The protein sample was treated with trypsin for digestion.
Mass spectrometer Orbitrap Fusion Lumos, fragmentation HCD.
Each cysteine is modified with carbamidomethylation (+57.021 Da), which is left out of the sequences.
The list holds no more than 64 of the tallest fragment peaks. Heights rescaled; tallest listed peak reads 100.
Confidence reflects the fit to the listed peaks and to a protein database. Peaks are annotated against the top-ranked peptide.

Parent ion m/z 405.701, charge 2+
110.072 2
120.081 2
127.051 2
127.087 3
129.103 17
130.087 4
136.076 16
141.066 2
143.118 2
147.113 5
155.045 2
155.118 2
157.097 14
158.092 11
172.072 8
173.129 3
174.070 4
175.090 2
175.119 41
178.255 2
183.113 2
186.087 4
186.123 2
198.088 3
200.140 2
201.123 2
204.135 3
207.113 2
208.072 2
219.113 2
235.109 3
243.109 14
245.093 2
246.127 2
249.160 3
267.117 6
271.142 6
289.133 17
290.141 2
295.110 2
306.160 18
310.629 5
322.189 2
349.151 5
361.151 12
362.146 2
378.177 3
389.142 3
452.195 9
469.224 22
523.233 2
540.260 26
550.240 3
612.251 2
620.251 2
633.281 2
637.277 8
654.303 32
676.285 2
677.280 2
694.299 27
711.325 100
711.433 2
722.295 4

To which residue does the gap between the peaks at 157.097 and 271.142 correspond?
The residue matching the gap of 114.045 is asparagine (N), residue mass 114.043.

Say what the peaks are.
175.119 [y1]; 306.160 [y2]; 469.224 [y3]; 540.260 [y4]; 654.303 [y5]; 711.325 [y6]; 157.097 [b2]; 271.142 [b3]; 158.092 [y1-NH3]; 289.133 [y2-NH3]; 452.195 [y3-NH3]; 523.233 [y4-NH3]; 637.277 [y5-NH3]; 694.299 [y6-NH3]; 129.103 [a2]; 172.072 [internal-GN]; 186.087 [internal-NA]; 207.113 [internal-AY-CO]; 235.109 [internal-AY]; 243.109 [internal-GNA]; 267.117 [internal-YM-CO]; 295.110 [internal-YM]; 349.151 [internal-NAY]; 136.076 [immonium Y]

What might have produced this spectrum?
VGNAYMR, confident

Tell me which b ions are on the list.
b2 and b3.

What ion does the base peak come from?
Ion y6 is the peak at m/z 711.325: the last 6 residues (GNAYMR), charge 1+.

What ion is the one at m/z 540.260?
m/z 540.260 is y4: the last 4 residues (AYMR), charge 1+.

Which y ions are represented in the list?
y1, y2, y3, y4, y5 and y6.